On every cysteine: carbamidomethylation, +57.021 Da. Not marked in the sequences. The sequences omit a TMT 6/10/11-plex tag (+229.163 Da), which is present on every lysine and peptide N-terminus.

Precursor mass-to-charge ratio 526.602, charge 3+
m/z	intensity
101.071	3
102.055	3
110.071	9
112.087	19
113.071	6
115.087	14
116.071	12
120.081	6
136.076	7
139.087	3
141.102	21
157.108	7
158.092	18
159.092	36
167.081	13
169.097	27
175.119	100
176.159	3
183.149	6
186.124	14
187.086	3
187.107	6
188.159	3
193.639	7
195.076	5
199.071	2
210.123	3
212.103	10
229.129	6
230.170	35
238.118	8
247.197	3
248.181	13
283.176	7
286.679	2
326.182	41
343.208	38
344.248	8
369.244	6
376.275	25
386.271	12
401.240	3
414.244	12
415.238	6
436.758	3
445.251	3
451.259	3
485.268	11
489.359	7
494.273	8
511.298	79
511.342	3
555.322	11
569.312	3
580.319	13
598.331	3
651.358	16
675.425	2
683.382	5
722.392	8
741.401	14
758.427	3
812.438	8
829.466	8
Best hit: RWWAAS[Phospho]PAPAR (confidence 99%)
Theoretical neutral mass: 1576.7867 Da; Matched intensity: 71%; Protein match: LEM domain-containing protein 2 (LEMD2, Q8NC56); Species: Homo sapiens; Precursor neutral mass: 1576.784 Da; Order taken from the database: A5-S6, P9-A10
Identified fragments: 112.087 R-NH3 immonium; 141.102 PA-CO internal; 157.108 y1-H2O; 158.092 y1-NH3; 159.092 W immonium; 169.097 PA internal; 175.119 y1; 193.639 b1++; 229.129 y2-NH3; 230.170 cleaved tag; 286.679 b2++; 326.182 y3-NH3; 343.208 y3; 386.271 b1; 414.244 y4; 415.238 b4++; 485.268 b6-H3PO4++; 494.273 y5-NH3; 511.298 y5; 555.322 b2-NH3; 569.312 b8-H3PO4++; 580.319 y6-H3PO4; 651.358 y7-H3PO4; 722.392 y8-H3PO4; 741.401 b3-NH3; 758.427 b3; 812.438 b4-NH3; 829.466 b4

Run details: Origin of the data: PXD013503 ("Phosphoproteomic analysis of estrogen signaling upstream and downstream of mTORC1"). The sample under study is from Homo sapiens. For these measurements the instrument was Q Exactive.